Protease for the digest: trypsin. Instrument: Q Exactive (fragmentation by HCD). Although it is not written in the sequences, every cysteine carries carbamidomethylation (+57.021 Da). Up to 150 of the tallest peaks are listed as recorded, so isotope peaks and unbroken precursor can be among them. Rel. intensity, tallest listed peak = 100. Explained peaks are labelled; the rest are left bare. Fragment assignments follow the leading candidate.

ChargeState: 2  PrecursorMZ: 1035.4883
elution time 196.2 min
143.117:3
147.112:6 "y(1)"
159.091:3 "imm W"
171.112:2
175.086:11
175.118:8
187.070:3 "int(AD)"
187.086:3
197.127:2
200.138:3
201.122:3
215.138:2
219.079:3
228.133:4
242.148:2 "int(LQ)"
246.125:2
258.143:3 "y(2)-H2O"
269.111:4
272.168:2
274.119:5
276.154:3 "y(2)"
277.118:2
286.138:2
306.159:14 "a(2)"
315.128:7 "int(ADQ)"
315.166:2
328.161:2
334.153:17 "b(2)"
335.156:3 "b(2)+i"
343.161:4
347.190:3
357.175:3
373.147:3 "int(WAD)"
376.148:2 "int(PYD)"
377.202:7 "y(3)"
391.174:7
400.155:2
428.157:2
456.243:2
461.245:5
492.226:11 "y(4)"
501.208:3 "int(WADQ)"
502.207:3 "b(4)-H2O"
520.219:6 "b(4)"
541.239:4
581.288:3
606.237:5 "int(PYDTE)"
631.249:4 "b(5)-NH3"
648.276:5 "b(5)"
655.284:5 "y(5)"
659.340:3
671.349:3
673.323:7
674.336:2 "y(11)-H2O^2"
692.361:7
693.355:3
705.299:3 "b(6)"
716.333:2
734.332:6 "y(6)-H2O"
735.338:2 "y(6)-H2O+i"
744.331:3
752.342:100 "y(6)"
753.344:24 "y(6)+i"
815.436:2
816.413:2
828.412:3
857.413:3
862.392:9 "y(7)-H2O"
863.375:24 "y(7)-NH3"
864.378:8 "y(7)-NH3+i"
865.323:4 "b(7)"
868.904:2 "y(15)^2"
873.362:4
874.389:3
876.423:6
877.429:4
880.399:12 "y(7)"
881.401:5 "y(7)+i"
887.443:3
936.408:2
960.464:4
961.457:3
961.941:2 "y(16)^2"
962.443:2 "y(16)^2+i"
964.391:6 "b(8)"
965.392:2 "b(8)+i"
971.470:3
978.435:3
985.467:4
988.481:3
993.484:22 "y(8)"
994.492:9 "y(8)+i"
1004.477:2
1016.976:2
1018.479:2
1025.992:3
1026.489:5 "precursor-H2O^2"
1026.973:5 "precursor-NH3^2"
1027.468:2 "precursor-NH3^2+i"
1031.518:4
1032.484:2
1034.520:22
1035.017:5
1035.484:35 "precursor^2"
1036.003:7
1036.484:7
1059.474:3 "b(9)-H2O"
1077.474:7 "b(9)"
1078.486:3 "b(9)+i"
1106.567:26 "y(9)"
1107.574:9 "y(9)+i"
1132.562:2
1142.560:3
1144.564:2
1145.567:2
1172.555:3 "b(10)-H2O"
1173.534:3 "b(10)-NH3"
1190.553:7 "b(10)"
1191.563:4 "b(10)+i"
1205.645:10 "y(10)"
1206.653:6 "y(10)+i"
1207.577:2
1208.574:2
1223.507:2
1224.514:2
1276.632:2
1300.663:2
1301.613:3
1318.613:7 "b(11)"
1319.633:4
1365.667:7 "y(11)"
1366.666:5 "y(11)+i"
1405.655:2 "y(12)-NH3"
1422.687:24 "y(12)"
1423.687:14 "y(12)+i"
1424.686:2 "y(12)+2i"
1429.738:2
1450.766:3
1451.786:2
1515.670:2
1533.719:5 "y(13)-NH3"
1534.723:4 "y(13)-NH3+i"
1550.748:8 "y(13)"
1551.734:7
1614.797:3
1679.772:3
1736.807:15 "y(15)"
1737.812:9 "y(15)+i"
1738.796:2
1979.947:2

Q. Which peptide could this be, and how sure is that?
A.
  FWADQGCVLLQPYDTEK 0.99